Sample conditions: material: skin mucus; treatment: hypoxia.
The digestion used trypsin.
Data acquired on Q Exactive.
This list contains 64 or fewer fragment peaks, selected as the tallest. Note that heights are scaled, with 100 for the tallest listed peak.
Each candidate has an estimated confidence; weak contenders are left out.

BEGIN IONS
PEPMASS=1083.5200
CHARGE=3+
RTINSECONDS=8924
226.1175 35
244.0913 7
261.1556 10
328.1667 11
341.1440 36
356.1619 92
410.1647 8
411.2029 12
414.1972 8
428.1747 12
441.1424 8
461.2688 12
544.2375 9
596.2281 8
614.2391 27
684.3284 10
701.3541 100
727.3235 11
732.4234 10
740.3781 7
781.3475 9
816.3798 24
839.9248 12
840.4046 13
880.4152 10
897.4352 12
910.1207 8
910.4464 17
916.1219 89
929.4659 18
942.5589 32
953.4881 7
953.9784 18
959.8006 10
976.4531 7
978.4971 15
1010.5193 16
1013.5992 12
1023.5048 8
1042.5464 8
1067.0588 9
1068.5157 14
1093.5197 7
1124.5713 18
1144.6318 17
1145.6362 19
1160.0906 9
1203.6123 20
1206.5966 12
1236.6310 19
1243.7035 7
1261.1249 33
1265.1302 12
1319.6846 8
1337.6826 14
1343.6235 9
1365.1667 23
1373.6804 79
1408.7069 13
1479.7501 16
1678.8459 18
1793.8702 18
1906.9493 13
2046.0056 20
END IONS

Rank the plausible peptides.
  (pyro)-QMLM(ox)PQDSADLLLDAQAATGHIIDPTNNQK [98%]

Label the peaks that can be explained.
701.3541	y6
816.3798	y7
929.4659	y8
1042.5464	y9
1236.6310	y11
1337.6826	y12
1408.7069	y13
1479.7501	y14
740.3781	y14²⁺
1678.8459	y16
839.9248	y16²⁺
1793.8702	y17
897.4352	y17²⁺
1906.9493	y18
953.9784	y18²⁺
1010.5193	y19²⁺
1067.0588	y20²⁺
1124.5713	y21²⁺
1160.0906	y22²⁺
1203.6123	y23²⁺
1261.1249	y24²⁺
1373.6804	y26²⁺
356.1619	b3
684.3284	y6-NH3
1365.1667	y26-NH3²⁺
328.1667	a3
226.1175	int(PQ)
244.0913	int(QD)
341.1440	int(PQD)
428.1747	int(PQDS)
614.2391	int(PQDSAD)